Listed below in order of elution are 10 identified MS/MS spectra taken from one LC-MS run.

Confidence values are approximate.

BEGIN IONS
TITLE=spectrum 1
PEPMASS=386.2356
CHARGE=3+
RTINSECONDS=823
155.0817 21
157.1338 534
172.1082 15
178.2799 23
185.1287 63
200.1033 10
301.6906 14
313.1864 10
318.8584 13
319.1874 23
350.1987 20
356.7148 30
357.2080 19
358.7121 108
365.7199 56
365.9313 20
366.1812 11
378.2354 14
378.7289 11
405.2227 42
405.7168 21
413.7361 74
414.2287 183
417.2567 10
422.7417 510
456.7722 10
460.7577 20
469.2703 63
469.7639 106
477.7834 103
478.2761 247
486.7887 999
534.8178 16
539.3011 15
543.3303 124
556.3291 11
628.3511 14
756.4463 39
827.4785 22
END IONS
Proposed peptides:
1. AIQASIRRNK, probability 90%
Molecular formula: C48H89N19O14 | Matched intensity: 61% | Backbone bonds with an ion: 4 of 9
Annotation:
y_3 +RNK: 417.26
y_8(2+): 486.79
y_9(2+) +I: 543.33
b_2 +AI: 185.13
b_3 +Q: 313.19
y_4-17: 556.33
y_6-17: 756.45
y_6-18(2+): 378.24
y_6-17(2+): 378.73
y_7-17: 827.48
y_8-18(2+): 477.78
y_8-17(2+): 478.28
y_9-17(2+): 534.82
a_2: 157.13
internal QA-28: 172.11
internal QA: 200.10

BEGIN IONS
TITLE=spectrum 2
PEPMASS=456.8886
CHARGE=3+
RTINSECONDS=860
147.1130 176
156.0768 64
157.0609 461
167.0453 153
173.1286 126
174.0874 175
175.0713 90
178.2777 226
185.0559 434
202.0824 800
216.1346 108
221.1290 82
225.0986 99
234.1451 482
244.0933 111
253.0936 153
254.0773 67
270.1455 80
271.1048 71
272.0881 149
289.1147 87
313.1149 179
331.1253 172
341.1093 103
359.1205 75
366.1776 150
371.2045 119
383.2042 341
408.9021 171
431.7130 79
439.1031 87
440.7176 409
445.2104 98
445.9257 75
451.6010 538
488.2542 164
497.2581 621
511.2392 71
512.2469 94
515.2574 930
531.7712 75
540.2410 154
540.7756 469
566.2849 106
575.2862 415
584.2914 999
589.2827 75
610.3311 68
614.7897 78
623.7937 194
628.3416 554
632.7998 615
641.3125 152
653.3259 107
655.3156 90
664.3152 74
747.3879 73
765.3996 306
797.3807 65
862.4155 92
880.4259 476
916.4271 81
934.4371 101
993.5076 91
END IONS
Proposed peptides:
1. SNSSIDHLGSHSK, probability 99%
Molecular formula: C55H89N19O22 | Matched intensity: 74% | Backbone bonds with an ion: 11 of 12 | Taxon: Homo sapiens
Annotation:
y_1 +K: 147.11
y_2 +S: 234.15
y_3 +H: 371.20
y_5 +GS: 515.26
y_6 +L: 628.34
y_7 +H: 765.40
y_7(2+): 383.20
y_8 +D: 880.43
y_8(2+): 440.72
y_9 +I: 993.51
y_9(2+): 497.26
y_10(2+) +S: 540.78
y_11(2+) +S: 584.29
y_12(2+) +N: 641.31
b_2 +SN: 202.08
b_3 +S: 289.11
y_2-18: 216.13
y_6-18: 610.33
y_7-18: 747.39
y_8-18: 862.42
y_8-18(2+): 431.71
y_9-18(2+): 488.25
y_10-18(2+): 531.77
y_11-18(2+): 575.29
y_12-17(2+): 632.80
b_2-17: 185.06
b_3-18: 271.10
b_3-17: 272.09
b_4-17: 359.12
a_2: 174.09
internal SS-18: 157.06
internal SS: 175.07
internal SH: 225.10
internal DH: 253.09
internal IDH: 366.18

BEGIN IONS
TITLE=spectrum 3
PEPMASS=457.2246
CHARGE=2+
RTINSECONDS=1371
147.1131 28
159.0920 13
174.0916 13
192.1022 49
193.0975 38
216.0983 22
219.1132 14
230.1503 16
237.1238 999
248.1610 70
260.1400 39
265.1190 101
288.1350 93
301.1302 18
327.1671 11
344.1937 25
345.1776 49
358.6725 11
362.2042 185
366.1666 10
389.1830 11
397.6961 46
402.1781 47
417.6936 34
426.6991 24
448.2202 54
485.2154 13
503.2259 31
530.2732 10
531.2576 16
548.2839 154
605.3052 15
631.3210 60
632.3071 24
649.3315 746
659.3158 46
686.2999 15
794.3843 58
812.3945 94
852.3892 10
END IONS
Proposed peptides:
1. TYTWNTK, probability 99%
Molecular formula: C42H60N10O13 | Matched intensity: 91% | Backbone bonds with an ion: 6 of 6
Annotation:
y_1 +K: 147.11
y_2 +T: 248.16
y_3 +N: 362.20
y_4 +W: 548.28
y_5 +T: 649.33
y_6 +Y: 812.39
b_2 +TY: 265.12
b_3 +T: 366.17
y_2-18: 230.15
y_3-18: 344.19
y_3-17: 345.18
y_4-18: 530.27
y_4-17: 531.26
y_5-18: 631.32
y_5-17: 632.31
y_6-18: 794.38
y_6-18(2+): 397.70
a_2: 237.12
precursor-18(2+): 448.22
internal NT: 216.10
internal TW-28: 260.14
internal TW: 288.14
internal WN: 301.13
internal TWN: 402.18
internal TWNT: 503.23
immonium W: 159.09

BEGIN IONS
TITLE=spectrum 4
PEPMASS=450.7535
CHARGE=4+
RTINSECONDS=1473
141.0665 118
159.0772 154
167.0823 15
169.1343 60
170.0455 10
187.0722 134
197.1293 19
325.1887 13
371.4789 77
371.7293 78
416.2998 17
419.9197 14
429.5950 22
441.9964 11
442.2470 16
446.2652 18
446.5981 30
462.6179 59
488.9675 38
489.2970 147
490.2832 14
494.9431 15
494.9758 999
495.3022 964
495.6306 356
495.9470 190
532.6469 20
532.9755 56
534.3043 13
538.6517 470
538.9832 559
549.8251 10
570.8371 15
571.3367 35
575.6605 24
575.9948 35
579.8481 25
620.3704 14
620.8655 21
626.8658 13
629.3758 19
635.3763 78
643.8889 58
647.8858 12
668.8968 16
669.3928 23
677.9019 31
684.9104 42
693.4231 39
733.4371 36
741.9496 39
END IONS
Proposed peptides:
1. GEMPVQLTSRREIRK, probability 90%
Molecular formula: C75H134N26O23S | Matched intensity: 37% | Backbone bonds with an ion: 5 of 14
Annotation:
y_3 +IRK: 416.30
y_10(2+): 643.89
y_10(3+): 429.60
y_11(2+) +V: 693.42
y_11(3+): 462.62
y_12(2+) +P: 741.95
y_12(4+): 371.48
y_13(3+) +M: 538.65
b_2 +GE: 187.07
y_10-17(2+): 635.38
y_11-17(2+): 684.91
y_12-17(2+): 733.44
a_2: 159.08
internal PV-28: 169.13
internal PV: 197.13
internal PVQ: 325.19
y_12(4+) 13C: 371.73
y_13(3+) 13C: 538.98

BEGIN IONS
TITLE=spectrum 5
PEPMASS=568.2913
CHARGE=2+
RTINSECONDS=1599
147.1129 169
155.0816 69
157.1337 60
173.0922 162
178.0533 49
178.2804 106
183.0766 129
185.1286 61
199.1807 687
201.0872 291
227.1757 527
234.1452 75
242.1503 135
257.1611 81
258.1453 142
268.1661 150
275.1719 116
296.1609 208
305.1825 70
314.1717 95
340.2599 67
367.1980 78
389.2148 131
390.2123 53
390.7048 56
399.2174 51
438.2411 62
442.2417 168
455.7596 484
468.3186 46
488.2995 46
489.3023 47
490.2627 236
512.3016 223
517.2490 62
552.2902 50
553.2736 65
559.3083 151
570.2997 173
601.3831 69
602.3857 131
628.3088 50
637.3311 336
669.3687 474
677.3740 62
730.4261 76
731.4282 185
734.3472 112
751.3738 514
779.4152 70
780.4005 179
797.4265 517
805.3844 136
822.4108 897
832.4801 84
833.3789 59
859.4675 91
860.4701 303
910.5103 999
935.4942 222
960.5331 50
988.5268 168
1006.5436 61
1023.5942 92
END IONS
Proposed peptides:
1. EAIANFTNQK, probability 99%
Molecular formula: C49H78N14O17 | Matched intensity: 37% | Backbone bonds with an ion: 8 of 9 | Taxon: Homo sapiens
Annotation:
y_1 +K: 147.11
y_2 +Q: 275.17
y_3 +N: 389.21
y_4 +T: 490.26
y_5 +F: 637.33
y_6 +N: 751.37
y_7 +A: 822.41
y_8 +I: 935.49
b_2 +EA: 201.09
b_3 +I: 314.17
y_2-18: 257.16
y_2-17: 258.15
y_6-17: 734.35
y_7-17: 805.38
y_9-18: 988.53
b_2-18: 183.08
b_3-18: 296.16
b_4-18: 367.20
b_6-18: 628.31
a_2: 173.09
Likely co-fragmented peptide: RAFLIEEQK (2+), giving b_4 488.30, b_5 601.38, b_6 730.43, b_7 859.47

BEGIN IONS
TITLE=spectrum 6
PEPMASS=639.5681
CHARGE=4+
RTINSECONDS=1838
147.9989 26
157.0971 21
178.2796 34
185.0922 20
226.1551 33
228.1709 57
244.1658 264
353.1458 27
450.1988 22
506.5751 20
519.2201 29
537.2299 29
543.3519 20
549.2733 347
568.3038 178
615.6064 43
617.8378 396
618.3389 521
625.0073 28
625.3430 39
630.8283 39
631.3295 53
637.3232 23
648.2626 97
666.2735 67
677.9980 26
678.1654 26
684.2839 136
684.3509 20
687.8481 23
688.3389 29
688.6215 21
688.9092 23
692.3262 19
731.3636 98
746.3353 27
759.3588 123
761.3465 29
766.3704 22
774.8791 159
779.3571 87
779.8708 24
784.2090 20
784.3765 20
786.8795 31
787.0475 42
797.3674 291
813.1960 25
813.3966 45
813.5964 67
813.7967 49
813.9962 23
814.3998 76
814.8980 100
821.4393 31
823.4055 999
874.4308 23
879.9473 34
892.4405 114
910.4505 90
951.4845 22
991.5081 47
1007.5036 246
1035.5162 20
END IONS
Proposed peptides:
1. EPSGPSELIPSSTFSAHNRREEK, probability 90%
Molecular formula: C108H171N33O39 | Matched intensity: 53% | Backbone bonds with an ion: 7 of 22 | Taxon: Homo sapiens
Annotation:
y_10(2+): 637.32
y_11(2+) +T: 687.85
y_12(2+) +S: 731.36
y_13(2+) +S: 774.88
y_14(2+) +P: 823.41
y_14(3+): 549.27
y_15(2+) +I: 879.95
b_7: 684.28
b_8 +L: 797.37
b_9 +I: 910.45
b_10 +P: 1007.50
y_13-17(2+): 766.37
y_14-18(2+): 814.40
y_14-17(2+): 814.90
y_18-18(2+): 1035.52
b_4-18: 353.15
b_5-18: 450.20
b_6-18: 537.23
b_7-18: 666.27
b_8-18: 779.36
b_9-18: 892.44
internal PS-28: 157.10
internal PS: 185.09

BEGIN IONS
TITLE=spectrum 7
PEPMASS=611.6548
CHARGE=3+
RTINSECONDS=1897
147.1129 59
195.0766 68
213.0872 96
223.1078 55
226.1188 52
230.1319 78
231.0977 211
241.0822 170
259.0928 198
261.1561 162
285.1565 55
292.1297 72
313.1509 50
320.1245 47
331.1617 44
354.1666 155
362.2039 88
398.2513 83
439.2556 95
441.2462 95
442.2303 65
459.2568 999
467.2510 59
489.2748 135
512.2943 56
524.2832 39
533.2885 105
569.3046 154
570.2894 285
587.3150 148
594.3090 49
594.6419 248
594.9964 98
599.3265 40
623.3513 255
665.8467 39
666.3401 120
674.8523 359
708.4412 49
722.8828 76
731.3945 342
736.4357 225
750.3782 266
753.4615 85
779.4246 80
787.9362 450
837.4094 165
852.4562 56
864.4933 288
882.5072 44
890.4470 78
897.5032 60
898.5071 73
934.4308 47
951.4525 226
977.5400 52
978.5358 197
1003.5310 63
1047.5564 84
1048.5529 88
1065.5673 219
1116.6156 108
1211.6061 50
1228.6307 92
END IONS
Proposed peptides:
1. EELIRLQNSYQPTNK, probability 99%
Molecular formula: C79H129N23O27 | Matched intensity: 79% | Backbone bonds with an ion: 12 of 14
Annotation:
y_1 +K: 147.11
y_2 +N: 261.16
y_3 +T: 362.20
y_4 +P: 459.26
y_4(2+): 230.13
y_5 +Q: 587.32
y_6 +Y: 750.38
y_7 +S: 837.41
y_8 +N: 951.45
y_11(2+) +RLQ: 674.85
y_12(2+) +I: 731.39
y_13(2+) +L: 787.94
y_14(2+) +E: 852.46
b_2 +EE: 259.09
b_7: 882.51
y_4-18: 441.25
y_4-17: 442.23
y_5-18: 569.30
y_5-17: 570.29
y_5-18(2+): 285.16
y_8-17: 934.43
y_11-18(2+): 665.85
y_11-17(2+): 666.34
y_12-17(2+): 722.88
y_13-17(2+): 779.42
b_2-18: 241.08
b_3-18: 354.17
b_4-18: 467.25
b_5-18: 623.35
b_6-18: 736.44
b_7-18: 864.49
b_8-18: 978.54
b_9-18: 1065.57
b_9-18(2+): 533.29
b_10-18: 1228.63
a_2: 231.10
internal QP: 226.12
internal YQ: 292.13
internal PTN: 313.15
internal RLQ: 398.25
internal RLQN: 512.29

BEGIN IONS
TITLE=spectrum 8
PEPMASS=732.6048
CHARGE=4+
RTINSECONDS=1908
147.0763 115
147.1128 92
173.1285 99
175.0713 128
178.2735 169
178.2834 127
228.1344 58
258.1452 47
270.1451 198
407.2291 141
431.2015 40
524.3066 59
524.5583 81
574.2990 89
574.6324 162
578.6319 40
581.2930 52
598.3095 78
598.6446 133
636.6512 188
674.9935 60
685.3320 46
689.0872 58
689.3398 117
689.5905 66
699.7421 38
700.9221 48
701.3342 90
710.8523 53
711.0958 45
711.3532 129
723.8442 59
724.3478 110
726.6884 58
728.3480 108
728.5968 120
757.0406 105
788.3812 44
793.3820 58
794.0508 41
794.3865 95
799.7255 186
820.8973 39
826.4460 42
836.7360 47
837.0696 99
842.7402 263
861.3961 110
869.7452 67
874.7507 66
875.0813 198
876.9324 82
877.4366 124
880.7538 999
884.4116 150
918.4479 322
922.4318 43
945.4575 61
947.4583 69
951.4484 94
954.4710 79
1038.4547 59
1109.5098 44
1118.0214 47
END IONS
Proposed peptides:
1. SSINEQFVDTRQSREMLSTHSSPYK, probability 90%
Molecular formula: C123H195N37O44S | Matched intensity: 51% | Backbone bonds with an ion: 11 of 24 | Taxon: Homo sapiens
Annotation:
y_1 +K: 147.11
y_3 +PY: 407.23
y_5 +SS: 581.29
y_16(2+): 954.47
y_16(3+): 636.65
y_17(3+) +D: 674.99
y_19(3+) +FV: 757.04
y_20(3+) +Q: 799.73
y_21(3+) +E: 842.74
y_22(3+) +N: 880.75
y_23(3+) +I: 918.45
y_23(4+): 689.09
y_24(3+) +S: 947.46
b_2 +SS: 175.07
b_3-18: 270.15
a_2: 147.08
precursor-17(4+): 728.35
internal IN: 228.13
y_23(4+) 13C: 689.34
y_23(4+) 13C2: 689.59
precursor-17(4+) 13C: 728.60

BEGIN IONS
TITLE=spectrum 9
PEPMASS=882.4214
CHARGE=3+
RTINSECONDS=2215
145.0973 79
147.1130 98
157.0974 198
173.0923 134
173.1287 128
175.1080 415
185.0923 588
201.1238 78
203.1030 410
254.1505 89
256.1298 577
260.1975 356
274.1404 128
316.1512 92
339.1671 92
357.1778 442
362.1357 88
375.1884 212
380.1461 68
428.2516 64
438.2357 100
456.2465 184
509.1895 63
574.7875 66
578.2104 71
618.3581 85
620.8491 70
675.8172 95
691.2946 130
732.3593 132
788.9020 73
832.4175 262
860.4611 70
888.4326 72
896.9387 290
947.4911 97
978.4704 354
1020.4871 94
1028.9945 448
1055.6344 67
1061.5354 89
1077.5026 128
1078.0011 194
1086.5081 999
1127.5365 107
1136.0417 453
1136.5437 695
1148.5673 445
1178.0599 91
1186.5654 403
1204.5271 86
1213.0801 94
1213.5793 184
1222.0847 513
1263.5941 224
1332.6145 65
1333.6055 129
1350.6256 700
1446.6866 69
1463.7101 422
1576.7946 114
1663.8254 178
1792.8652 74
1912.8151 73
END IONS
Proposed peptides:
1. TTATVDTYESLLSDSNSNQSRDLK, probability 99%
Molecular formula: C108H177N31O46 | Matched intensity: 84% | Backbone bonds with an ion: 19 of 23 | Taxon: Homo sapiens
Annotation:
y_1 +K: 147.11
y_2 +L: 260.20
y_5 +SRD: 618.36
y_7 +NQ: 860.46
y_8 +S: 947.49
y_9 +N: 1061.54
y_10 +S: 1148.57
y_10(2+): 574.79
y_11 +D: 1263.59
y_12 +S: 1350.63
y_12(2+): 675.82
y_13 +L: 1463.71
y_13(2+): 732.36
y_14 +L: 1576.79
y_14(2+): 788.90
y_15 +S: 1663.83
y_15(2+): 832.42
y_16 +E: 1792.87
y_16(2+): 896.94
y_17(2+) +Y: 978.47
y_18(2+) +T: 1028.99
y_19(2+) +D: 1086.51
y_21(2+) +TV: 1186.57
y_22(2+) +A: 1222.08
b_2 +TT: 203.10
b_3 +A: 274.14
b_4 +T: 375.19
y_12-18: 1332.61
y_12-17: 1333.61
y_13-17: 1446.69
y_16-17(2+): 888.43
y_18-17(2+): 1020.49
y_19-18(2+): 1077.50
y_19-17(2+): 1078.00
y_20-17(2+): 1127.54
y_21-17(2+): 1178.06
y_22-18(2+): 1213.08
y_22-17(2+): 1213.58
b_2-18: 185.09
b_3-18: 256.13
b_4-18: 357.18
b_5-18: 456.25
a_2: 175.11
internal TA-28: 145.10
internal TA: 173.09
internal TV-28: 173.13
internal TV: 201.12
internal TVD: 316.15
internal DTY-18: 362.14
internal DTY: 380.15
internal DTYE: 509.19

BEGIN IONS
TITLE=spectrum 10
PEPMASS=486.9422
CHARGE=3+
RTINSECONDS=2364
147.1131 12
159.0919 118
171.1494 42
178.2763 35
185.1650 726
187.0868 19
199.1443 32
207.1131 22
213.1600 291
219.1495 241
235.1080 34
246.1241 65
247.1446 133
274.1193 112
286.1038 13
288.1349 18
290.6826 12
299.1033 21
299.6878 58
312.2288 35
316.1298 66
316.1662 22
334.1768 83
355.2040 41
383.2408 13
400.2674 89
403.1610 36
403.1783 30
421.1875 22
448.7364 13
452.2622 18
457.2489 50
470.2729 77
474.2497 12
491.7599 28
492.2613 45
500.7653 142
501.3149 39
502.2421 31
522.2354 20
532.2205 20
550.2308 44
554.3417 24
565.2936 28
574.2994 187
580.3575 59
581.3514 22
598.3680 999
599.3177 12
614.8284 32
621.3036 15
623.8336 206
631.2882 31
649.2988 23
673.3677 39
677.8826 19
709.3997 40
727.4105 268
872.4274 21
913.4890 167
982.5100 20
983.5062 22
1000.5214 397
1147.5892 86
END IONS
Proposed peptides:
1. LVVFSWEPTPRK, probability 99%
Molecular formula: C70H107N17O17 | Matched intensity: 92% | Backbone bonds with an ion: 10 of 11 | Taxon: Homo sapiens
Annotation:
y_1 +K: 147.11
y_3 +PR: 400.27
y_4 +T: 501.31
y_5 +P: 598.37
y_5(2+): 299.69
y_6 +E: 727.41
y_7 +W: 913.49
y_7(2+): 457.25
y_8 +S: 1000.52
y_8(2+): 500.77
y_9 +F: 1147.59
y_9(2+): 574.30
y_10(2+) +V: 623.83
y_11(2+) +V: 673.37
b_2 +LV: 213.16
b_3 +V: 312.23
y_3-17: 383.24
y_5-18: 580.36
y_5-18(2+): 290.68
y_6-18: 709.40
y_6-18(2+): 355.20
y_7-17(2+): 448.74
y_8-18: 982.51
y_8-18(2+): 491.76
y_9-18(2+): 565.29
y_10-18(2+): 614.83
a_2: 185.17
internal VV-28: 171.15
internal VV: 199.14
internal FS-28: 207.11
internal VF-28: 219.15
internal FS: 235.11
internal SW-28: 246.12
internal VF: 247.14
internal SW: 274.12
internal WE-28: 288.13
internal WE: 316.13
internal VFS-18: 316.17
internal VFS: 334.18
internal SWE: 403.16
internal FSW-18: 403.18
internal FSW: 421.19
internal PTPR: 452.26
internal FSWE: 550.23
immonium W: 159.09
y_8-18 13C: 983.51

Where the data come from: Species listed for the study: Homo sapiens and Mus musculus. PAC digest on HILIC beads (KingFisher) with trypsin; nanoLC on 25 cm Aurora C18 column, 70 min gradient; Orbitrap Fusion Lumos, DIA mode (45 windows). Conditions of this sample: genotype: JMJD5 wild type. Digested with trypsin. Fragmentation by HCD; spectra measured on Orbitrap Fusion Lumos.